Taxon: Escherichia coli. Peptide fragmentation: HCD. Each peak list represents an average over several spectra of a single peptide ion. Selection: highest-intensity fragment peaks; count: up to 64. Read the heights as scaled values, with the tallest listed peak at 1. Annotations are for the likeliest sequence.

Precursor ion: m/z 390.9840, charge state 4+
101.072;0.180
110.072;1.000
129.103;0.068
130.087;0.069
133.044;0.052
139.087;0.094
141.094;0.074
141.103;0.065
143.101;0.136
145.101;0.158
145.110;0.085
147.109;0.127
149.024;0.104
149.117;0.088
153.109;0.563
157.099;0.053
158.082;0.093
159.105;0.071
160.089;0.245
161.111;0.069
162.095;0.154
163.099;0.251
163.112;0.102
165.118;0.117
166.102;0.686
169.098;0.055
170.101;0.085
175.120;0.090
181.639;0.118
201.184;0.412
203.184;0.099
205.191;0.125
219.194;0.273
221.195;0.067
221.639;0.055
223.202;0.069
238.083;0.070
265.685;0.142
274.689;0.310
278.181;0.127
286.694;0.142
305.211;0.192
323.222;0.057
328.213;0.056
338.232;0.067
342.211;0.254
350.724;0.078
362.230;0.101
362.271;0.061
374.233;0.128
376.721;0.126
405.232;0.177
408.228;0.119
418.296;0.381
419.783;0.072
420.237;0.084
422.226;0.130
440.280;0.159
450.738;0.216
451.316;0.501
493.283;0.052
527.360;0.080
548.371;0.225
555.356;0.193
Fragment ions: 110.072 (H immonium) | 451.316 (y1) | 418.296 (b1) | 274.689 (y2++) | 342.211 (b3++) | 548.371 (y2) | 450.738 (b5++) | 555.356 (b2) | 305.211 (intact tag) | 101.072 (Q immonium) | 422.226 (b4++) | 278.181 (b2++) | 527.360 (a2) | 133.044 (C(cam) immonium)
Hits:
#1 [iTRAQ8plex]-LHQC[Carbamidomethyl]GLPK[iTRAQ8plex]: confident
Mods: an iTRAQ 8-plex tag on the N-terminus, carbamidomethylation on C4 and an iTRAQ 8-plex tag on K8 | Calculated monoisotopic mass: 1559.9067 Da | Explained intensity: 37% | Bonds covered: 7 of 7 | Protein match: DNA-directed RNA polymerase subunit beta' (rpoC, P0A8T7) | Location: 363-370 | Taxon: Escherichia coli